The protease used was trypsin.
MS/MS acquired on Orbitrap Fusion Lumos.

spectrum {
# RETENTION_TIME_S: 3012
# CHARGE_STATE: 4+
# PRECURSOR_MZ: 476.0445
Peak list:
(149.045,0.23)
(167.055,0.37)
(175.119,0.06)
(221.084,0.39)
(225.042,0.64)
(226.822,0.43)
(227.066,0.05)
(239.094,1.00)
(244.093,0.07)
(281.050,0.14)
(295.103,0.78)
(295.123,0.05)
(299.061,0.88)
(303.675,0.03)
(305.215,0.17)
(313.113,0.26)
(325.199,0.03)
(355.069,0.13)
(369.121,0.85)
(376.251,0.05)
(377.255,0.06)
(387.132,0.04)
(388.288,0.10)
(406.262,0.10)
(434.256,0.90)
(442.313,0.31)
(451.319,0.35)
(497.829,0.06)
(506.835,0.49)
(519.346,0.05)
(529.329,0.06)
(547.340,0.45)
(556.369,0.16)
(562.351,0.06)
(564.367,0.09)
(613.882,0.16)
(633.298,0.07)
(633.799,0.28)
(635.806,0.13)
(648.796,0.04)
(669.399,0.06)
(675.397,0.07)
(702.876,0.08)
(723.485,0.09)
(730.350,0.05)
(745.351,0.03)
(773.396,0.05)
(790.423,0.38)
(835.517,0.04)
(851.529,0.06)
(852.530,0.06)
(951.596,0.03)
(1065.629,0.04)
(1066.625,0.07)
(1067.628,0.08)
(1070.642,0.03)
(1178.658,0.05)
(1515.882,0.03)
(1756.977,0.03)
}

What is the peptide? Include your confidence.
* [TMTpro]-EIQDVEK[TMTpro]K[TMTpro] - 99%

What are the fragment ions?
305.22  intact tag
406.26  a1
434.26  b1
442.31  y2²⁺
451.32  y1
497.83  y3-H2O²⁺
506.84  y3²⁺
519.35  a2
529.33  b2-H2O
547.34  b2
556.37  y4²⁺
613.88  y5²⁺
669.40  y6-NH3²⁺
675.40  b3
773.40  b4-NH3
790.42  b4